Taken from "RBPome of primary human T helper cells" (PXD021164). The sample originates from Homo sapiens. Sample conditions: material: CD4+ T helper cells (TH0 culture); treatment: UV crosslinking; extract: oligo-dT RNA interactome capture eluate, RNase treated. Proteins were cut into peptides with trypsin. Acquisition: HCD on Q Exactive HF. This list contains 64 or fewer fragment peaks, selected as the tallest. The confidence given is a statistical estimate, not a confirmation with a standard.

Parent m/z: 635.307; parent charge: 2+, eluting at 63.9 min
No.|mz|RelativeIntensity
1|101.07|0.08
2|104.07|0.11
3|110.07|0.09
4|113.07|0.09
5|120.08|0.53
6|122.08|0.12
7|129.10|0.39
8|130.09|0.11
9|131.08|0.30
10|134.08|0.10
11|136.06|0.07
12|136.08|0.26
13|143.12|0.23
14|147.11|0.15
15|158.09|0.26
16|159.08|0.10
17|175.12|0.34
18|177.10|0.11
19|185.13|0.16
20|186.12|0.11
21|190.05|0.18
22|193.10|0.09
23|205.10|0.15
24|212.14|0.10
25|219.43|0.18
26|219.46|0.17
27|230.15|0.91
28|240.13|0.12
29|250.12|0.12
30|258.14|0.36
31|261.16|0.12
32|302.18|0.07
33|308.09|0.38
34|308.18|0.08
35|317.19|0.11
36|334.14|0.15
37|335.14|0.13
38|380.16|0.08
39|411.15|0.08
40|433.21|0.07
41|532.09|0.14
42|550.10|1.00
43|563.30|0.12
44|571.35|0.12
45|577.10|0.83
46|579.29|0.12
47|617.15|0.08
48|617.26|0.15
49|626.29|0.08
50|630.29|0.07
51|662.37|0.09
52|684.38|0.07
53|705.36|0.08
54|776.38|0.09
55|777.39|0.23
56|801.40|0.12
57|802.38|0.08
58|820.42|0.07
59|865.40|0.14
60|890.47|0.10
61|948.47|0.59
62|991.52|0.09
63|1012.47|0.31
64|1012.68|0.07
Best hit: (cam)-TVFC(cam)M(ox)QLAAR
Confidence: 75%
Annotation:
ion	m/z
immonium Q	101.07
immonium F	120.08
a1+	131.08
y1-NH3+	158.09
b1+	159.08
y1+	175.12
a2+	230.15
b2-H2O+	240.13
b2+	258.14
y3+	317.19
prec-H2O++	626.29
y6+	705.36
y7-CH4SO+	801.40
y7+	865.40
y8-CH4SO+	948.47
y8+	1012.47